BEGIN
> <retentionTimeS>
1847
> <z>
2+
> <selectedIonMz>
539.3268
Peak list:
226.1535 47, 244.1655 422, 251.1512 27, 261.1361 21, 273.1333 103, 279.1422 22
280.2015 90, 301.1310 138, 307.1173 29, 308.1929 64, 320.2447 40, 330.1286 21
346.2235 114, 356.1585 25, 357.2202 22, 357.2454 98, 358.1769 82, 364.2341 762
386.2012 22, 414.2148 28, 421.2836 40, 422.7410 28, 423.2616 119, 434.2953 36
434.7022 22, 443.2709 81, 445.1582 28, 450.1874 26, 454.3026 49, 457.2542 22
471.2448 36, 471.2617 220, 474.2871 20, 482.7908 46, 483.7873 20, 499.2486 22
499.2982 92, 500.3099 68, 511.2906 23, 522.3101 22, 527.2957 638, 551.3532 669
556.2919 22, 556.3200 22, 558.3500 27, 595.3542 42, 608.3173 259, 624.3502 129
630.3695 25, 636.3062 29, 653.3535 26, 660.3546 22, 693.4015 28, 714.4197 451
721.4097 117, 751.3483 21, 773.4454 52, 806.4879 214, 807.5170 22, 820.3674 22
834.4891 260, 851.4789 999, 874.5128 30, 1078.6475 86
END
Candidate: LLHYPPIPK
How sure: 99%
Modified residues: none
Theoretical neutral mass: 1076.6383 Da
Explained intensity: 76%
Cleavages seen: 7 of 8
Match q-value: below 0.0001
Source protein: 2-oxoglutarate-dependent ethylene/succinate-forming enzyme (CCNA_00200, A0A0H3C4P2)
Neutral mass: 1076.639 Da
Order taken from the database: P8-K9
What each peak is: y2 244.1655, y3 357.2454, y4 454.3026, y5 551.3532, y6 714.4197, y7 851.4789, y8²⁺ 482.7908, b3 364.2341, b4 527.2957, b5 624.3502, b6 721.4097, b7 834.4891, y2-H2O 226.1535, b3-H2O 346.2235, a7 806.4879, internal LH 251.1512, internal HY-CO 273.1333, internal HY 301.1310, internal YPP 358.1769, internal LHY 414.2148, internal YPPI 471.2617

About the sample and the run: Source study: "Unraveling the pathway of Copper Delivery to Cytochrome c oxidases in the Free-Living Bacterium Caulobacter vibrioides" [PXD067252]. The sample was obtained from Caulobacter vibrioides NA1000. Sample conditions: strain: NA1000; material: whole cells. The digest was prepared with trypsin. Tandem mass spectra were obtained on timsTOF Pro.